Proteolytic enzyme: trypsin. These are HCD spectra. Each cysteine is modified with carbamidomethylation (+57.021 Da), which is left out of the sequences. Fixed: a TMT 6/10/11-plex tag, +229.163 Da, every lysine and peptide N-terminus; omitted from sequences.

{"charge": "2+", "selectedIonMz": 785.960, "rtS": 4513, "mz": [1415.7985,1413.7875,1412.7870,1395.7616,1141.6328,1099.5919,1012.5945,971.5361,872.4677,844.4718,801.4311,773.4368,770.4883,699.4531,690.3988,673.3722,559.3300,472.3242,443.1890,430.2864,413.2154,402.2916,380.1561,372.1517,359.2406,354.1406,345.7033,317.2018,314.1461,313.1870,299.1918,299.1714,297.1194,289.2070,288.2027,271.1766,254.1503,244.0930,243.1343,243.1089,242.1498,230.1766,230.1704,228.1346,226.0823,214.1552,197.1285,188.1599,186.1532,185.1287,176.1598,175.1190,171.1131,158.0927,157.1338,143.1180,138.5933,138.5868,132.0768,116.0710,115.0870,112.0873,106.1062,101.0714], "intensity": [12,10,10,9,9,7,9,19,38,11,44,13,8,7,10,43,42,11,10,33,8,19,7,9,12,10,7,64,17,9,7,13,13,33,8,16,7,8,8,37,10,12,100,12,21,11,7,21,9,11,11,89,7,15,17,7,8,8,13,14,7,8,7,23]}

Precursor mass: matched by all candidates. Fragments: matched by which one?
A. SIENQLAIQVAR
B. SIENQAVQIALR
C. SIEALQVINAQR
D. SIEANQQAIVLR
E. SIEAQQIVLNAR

Chosen: B (SIENQAVQIALR). The counts of b and y ions that match are 9 for A, 16 for B, 6 for C, 9 for D and 6 for E.

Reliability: 0.99
Explained peaks: [(175.1190, "y1+"), (288.2027, "y2+"), (359.2406, "y3+"), (472.3242, "y4+"), (699.4531, "y6+"), (770.4883, "y7+"), (1012.5945, "y9+"), (1141.6328, "y10+"), (317.2018, "b1+"), (430.2864, "b2+"), (559.3300, "b3+"), (673.3722, "b4+"), (801.4311, "b5+"), (872.4677, "b6+"), (971.5361, "b7+"), (1099.5919, "b8+"), (158.0927, "y1-NH3+"), (271.1766, "y2-NH3+"), (289.2070, "a1+"), (402.2916, "a2+"), (773.4368, "a5+"), (844.4718, "a6+"), (143.1180, "int AV-CO"), (157.1338, "int IA-CO"), (171.1131, "int AV"), (185.1287, "int IA"), (214.1552, "int QI-CO"), (226.0823, "int EN-H2O"), (228.1346, "int VQ"), (242.1498, "int QI"), (243.1089, "int NQ"), (243.1343, "int IE"), (244.0930, "int EN"), (299.1714, "int QAV"), (313.1870, "int QIA"), (314.1461, "int NQA"), (354.1406, "int ENQ-H2O"), (372.1517, "int ENQ"), (413.2154, "int NQAV"), (443.1890, "int ENQA"), (101.0714, "imm(Q)"), (112.0873, "imm(R-NH3)"), (230.1704, "whole tag")]